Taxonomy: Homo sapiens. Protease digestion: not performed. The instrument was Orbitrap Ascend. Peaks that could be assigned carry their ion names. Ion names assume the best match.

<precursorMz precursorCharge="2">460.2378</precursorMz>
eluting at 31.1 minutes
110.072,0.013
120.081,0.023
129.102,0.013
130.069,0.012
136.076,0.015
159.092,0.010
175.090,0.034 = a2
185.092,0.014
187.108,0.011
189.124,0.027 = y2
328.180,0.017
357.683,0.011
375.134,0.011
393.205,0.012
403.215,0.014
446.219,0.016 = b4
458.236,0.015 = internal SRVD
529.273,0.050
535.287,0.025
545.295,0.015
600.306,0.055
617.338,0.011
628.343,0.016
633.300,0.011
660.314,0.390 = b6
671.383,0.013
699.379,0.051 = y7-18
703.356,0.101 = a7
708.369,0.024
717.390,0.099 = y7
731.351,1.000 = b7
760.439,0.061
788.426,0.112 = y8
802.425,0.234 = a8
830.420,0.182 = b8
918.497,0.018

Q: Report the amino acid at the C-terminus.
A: That is alanine (A).

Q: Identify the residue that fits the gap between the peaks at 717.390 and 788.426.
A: It works out to 71.036, which fits alanine (A) (residue mass 71.037).

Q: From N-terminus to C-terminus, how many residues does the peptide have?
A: It contains 9 residues.

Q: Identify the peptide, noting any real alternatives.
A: MASRVDAVA [almost certain, 99%]

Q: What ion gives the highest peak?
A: The peak at m/z 731.351 belongs to b7, i.e. the first 7 residues (MASRVDA), charge 1+.

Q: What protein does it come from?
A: Charged multivesicular body protein 1a (CHMP1A, Q9HD42), residues 65 to 73.

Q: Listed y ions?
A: y2, y7 and y8.